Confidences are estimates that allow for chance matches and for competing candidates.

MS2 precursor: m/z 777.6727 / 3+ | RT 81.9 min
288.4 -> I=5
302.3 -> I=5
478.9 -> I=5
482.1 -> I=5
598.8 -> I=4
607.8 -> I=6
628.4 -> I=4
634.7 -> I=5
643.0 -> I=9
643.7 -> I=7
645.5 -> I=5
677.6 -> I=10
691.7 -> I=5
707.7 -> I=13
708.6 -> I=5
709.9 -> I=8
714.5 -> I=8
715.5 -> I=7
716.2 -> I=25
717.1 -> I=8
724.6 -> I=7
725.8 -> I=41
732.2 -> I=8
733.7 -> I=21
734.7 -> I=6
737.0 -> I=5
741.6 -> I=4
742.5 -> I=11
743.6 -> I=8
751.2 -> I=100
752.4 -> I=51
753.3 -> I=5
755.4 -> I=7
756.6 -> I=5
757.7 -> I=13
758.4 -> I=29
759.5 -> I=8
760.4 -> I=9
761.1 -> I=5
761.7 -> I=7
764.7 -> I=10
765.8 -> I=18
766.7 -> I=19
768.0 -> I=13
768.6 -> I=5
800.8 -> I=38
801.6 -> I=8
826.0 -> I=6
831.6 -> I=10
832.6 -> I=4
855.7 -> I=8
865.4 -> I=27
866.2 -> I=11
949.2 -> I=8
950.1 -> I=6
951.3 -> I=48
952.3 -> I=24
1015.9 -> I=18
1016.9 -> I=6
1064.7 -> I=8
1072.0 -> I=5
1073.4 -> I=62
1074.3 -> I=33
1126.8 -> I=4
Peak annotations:
- 478.9: y(8)(2+)
- 643.0: y(11)(2+)
- 677.6: y(17)(3+)
- 707.7: y(12)(2+)
- 732.2: b(6)
- 751.2: y(13)(2+)
- 758.4: y(6)
- 759.5: y(6) isotope
- 800.8: y(14)(2+)
- 865.4: y(15)(2+)
- 949.2: b(17)(2+)
- 951.3: y(16)(2+)
- 1015.9: y(17)(2+)
- 1073.4: y(18)(2+)
Candidates, best first: {"GEDED(+57.02)EVSEAQETPDHAIFR": "60%", "GEDEDE(+57.02)VSEAQETPDHAIFR": "15%", "GEDE(+57.02)DEVSEAQETPDHAIFR": "10%"}
Protein match: Adipocyte enhancer-binding protein 1 (AEBP1, Q8IUX7)
Location: 794-813
Precursor neutral mass: 2329.996 Da

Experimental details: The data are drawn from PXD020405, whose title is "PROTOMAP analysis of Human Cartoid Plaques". The sample was sourced from Homo sapiens. The study compares the proteome of ruptured (ulcerated) regions of human carotid atherosclerotic plaques with stable plaque tissue from the same specimens, using the PROTOMAP approach. The sample: material: carotid atherosclerotic plaque tissue; clinical group: carotid atherosclerosis; method: SDS-PAGE in-gel tryptic digest, label-free LC-MS/MS; fraction: gel band 1. For digestion, trypsin was used. Fragmented by CID. Low-resolution MS/MS; allow 0.5 m/z on fragment masses.